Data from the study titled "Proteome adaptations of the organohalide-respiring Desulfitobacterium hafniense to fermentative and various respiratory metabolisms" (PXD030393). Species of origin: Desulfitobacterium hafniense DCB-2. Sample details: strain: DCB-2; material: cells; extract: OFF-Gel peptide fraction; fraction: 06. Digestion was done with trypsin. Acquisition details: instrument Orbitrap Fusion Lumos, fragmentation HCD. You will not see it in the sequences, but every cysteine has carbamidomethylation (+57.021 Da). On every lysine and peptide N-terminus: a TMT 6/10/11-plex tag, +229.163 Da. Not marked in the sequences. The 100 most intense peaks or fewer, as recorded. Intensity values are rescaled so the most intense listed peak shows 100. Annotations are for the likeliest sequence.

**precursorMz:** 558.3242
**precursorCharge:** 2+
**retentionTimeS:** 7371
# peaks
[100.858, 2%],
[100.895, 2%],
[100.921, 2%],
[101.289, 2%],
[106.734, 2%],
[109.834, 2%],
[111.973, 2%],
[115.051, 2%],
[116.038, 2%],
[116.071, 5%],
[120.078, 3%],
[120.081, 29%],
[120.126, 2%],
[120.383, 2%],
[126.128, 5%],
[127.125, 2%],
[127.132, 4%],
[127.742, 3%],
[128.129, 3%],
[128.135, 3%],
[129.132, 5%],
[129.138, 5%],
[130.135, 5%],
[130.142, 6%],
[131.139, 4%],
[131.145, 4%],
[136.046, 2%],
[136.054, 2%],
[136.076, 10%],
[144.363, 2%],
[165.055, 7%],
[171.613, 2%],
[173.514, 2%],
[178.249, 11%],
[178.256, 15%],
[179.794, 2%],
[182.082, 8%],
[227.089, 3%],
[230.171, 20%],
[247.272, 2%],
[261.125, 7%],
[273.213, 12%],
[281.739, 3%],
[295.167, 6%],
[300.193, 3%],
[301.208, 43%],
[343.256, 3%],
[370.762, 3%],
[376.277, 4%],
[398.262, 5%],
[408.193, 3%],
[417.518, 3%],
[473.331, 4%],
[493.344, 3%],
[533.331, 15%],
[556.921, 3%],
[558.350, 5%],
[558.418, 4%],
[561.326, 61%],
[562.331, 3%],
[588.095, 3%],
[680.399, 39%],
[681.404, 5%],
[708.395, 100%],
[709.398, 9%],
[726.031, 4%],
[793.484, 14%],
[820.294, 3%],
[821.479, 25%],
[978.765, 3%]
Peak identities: [(182.082, "y1"), (295.167, "y2"), (301.208, "b1"), (398.262, "b2"), (561.326, "b3"), (708.395, "b4"), (821.479, "b5"), (273.213, "a1"), (533.331, "a3"), (680.399, "a4"), (793.484, "a5"), (261.125, "internal-PY"), (408.193, "internal-PYF"), (120.081, "imm(F)"), (136.076, "imm(Y)"), (230.171, "cleaved tag"), (126.128, "tag reporter"), (127.125, "tag reporter"), (127.132, "tag reporter"), (128.129, "tag reporter"), (128.135, "tag reporter"), (129.132, "tag reporter"), (129.138, "tag reporter"), (130.135, "tag reporter"), (130.142, "tag reporter"), (131.139, "tag reporter"), (131.145, "tag reporter"), (562.331, "b3 isotope"), (681.404, "a4 isotope"), (709.398, "b4 isotope")]
ID: APYFLIY, probability 0.98
Monoisotopic mass: 1114.6266 Da
Precursor mass error: +6.5 ppm
Intensity explained: 78%
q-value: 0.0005
Source protein: Dinitrogenase iron-molybdenum cofactor biosynthesis protein (Dhaf_1982, B8FRA7)
Termini: one end was not made by the enzyme
Residues whose order the peaks leave open: none